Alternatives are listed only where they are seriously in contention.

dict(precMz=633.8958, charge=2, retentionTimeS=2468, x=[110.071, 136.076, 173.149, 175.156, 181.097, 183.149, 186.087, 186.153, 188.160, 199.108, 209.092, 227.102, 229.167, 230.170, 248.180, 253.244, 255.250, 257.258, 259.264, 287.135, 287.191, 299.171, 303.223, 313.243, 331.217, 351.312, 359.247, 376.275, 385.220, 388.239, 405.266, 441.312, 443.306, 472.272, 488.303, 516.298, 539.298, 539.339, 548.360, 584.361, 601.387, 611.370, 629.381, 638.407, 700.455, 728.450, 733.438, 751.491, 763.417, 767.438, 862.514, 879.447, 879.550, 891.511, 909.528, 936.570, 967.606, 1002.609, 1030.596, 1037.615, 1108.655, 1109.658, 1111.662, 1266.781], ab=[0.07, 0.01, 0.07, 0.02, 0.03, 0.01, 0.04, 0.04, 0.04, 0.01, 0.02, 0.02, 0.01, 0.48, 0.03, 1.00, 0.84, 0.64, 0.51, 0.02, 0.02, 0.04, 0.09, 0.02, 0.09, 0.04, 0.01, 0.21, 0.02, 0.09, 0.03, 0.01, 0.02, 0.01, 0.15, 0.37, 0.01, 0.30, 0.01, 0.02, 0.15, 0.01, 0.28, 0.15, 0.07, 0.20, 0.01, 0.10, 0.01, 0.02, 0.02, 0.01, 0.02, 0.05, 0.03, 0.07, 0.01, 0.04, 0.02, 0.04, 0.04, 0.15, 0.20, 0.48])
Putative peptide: [TMT6plex]-TGQIVYK[TMT6plex]
Match confidence: 0.70
Other candidates: [TMT6plex]-TGQLVYK[TMT6plex] (0.30)
Peak annotations (top candidate):
136.08,immonium Y
230.17,cleaved tag
299.17,internal-GQI
303.22,a1
331.22,b1
359.25,y1-NH3
376.28,y1
388.24,b2
488.30,a3
516.30,b3
539.34,y2
601.39,a4
611.37,b4-H2O
629.38,b4
638.41,y3
700.46,a5
728.45,b5
751.49,y4
879.55,y5
891.51,b6
936.57,y6
1266.78,precursor

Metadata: Origin (species): Lathyrus oleraceus subsp. oleraceus. Sample details: material: seed protein isolate. Proteins were proteolysed with trypsin. Instrument of acquisition: Q Exactive.